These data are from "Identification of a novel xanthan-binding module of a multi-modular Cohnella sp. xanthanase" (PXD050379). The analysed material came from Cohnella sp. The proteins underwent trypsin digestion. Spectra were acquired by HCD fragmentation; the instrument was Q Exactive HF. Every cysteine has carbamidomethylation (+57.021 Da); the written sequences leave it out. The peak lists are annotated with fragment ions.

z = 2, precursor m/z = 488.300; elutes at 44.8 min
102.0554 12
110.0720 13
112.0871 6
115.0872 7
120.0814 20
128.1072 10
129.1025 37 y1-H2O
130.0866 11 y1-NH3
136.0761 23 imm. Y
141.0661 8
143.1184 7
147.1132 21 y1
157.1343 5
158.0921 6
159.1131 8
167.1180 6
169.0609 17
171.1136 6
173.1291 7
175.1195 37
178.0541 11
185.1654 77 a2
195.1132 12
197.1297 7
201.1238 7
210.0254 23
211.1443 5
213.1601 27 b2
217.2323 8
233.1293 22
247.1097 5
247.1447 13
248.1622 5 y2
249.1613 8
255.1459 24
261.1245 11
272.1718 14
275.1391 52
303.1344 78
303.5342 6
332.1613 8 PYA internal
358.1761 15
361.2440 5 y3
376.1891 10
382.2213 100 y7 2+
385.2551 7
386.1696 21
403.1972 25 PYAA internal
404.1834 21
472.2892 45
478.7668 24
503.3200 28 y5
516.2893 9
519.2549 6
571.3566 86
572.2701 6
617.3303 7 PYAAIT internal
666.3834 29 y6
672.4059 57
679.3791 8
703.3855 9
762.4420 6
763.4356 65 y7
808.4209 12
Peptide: VLPYAAITK
Confidence: 0.99
Monoisotopic mass: 974.5801 Da
Intensity explained: 36%
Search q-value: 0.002
Precursor neutral mass: 974.585 Da
Order not fixed by the main ion series: V1-L2